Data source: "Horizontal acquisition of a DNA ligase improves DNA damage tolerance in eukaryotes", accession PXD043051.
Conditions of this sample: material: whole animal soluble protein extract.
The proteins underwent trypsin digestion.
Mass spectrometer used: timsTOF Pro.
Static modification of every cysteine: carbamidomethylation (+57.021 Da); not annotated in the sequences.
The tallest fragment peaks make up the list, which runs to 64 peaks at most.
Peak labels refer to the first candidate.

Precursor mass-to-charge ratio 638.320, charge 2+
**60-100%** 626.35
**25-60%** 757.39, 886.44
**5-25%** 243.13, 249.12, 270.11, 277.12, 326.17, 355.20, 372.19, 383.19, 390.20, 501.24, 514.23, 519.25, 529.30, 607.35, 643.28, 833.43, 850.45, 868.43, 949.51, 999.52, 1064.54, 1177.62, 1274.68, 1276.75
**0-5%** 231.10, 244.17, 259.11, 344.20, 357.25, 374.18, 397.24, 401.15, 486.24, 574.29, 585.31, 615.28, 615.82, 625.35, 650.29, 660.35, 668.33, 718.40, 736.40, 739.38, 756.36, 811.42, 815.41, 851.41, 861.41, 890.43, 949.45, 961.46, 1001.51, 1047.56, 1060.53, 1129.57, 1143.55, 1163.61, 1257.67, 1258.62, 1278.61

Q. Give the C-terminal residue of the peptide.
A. K, lysine.

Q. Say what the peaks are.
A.
- 626.35: y6
- 886.44: y8
- 757.39: y7
- 999.52: y9
- 249.12: a2
- 383.19: internal PGDL
- 868.43: y8-H2O
- 372.19: b3-H2O
- 277.12: b2
- 501.24: b4-H2O
- 519.25: b4
- 243.13: internal IE
- 390.20: b3
- 529.30: y5
- 270.11: internal PGD
- 326.17: internal DLP
- 357.25: y3
- 244.17: y2
- 739.38: y7-H2O
- 259.11: b2-H2O
- 374.18: internal IEM
- 650.29: b5

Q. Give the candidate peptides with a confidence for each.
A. EFIEMPGDLPK
P(correct): 99%

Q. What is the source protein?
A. PX domain-containing protein (EDS130_LOCUS9420, A0A813Z6K1, Adineta ricciae), residues 255 to 265; the same sequence is also encoded elsewhere (other genes: 1).

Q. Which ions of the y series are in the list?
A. y2, y3, y5, y6, y7, y8 and y9.

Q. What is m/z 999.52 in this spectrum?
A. Identity of m/z 999.52: y9 - the last 9 residues (IEMPGDLPK), charge 1+.